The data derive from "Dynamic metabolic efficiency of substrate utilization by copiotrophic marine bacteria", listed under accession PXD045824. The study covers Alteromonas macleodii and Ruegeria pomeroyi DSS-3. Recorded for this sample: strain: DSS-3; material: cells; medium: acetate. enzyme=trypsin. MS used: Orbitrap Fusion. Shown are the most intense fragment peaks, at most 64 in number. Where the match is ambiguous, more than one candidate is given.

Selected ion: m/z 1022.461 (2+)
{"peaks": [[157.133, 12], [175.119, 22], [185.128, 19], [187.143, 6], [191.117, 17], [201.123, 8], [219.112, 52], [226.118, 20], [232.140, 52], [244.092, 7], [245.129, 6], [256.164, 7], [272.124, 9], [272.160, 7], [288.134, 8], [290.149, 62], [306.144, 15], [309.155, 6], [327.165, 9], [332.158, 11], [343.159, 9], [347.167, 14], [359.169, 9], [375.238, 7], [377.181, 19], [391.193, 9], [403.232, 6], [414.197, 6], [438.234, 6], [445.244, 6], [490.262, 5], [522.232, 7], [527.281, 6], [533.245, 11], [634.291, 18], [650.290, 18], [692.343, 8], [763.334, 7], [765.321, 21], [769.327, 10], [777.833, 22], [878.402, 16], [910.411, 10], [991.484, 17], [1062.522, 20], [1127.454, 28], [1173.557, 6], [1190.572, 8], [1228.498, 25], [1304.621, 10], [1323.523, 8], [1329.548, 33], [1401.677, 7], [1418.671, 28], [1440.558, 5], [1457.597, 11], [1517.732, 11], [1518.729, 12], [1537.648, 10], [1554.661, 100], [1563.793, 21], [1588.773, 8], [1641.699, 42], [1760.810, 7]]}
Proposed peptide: FAALSPQTTGC[Carbamidomethyl]FETWDGR
Confidence in the match: almost certain
Mods: carbamidomethylation on C11
Elemental formula: C90H130N24O29S
Monoisotopic mass: 2042.9156 Da
Share of listed intensity explained: 65%
Bond coverage: 15 of 17
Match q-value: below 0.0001
From protein: Oxidoreductase, short-chain dehydrogenase/reductase family (SPO3051, Q5LP01)
Position in protein: 191-208
Species: Ruegeria pomeroyi
Measured neutral mass: 2042.907 Da
Fragment ions:
  157.133 internal AL-CO
  175.119 y1
  185.128 internal AL
  191.117 a2
  201.123 internal LS
  219.112 b2
  226.118 internal PQ
  232.140 y2
  256.164 internal AAL
  272.160 internal ALS
  288.134 internal TW
  290.149 b3
  309.155 internal PQT-H2O
  327.165 internal PQT
  347.167 y3
  375.238 a4
  403.232 b4
  414.197 internal SPQT
  490.262 b5
  533.245 y4
  634.291 y5
  763.334 y6
  769.327 y13-NH3++
  777.833 y13++
  910.411 y7
  1127.454 y9
  1228.498 y10
  1329.548 y11
  1457.597 y12
  1537.648 y13-NH3
  1554.661 y13
  1641.699 y14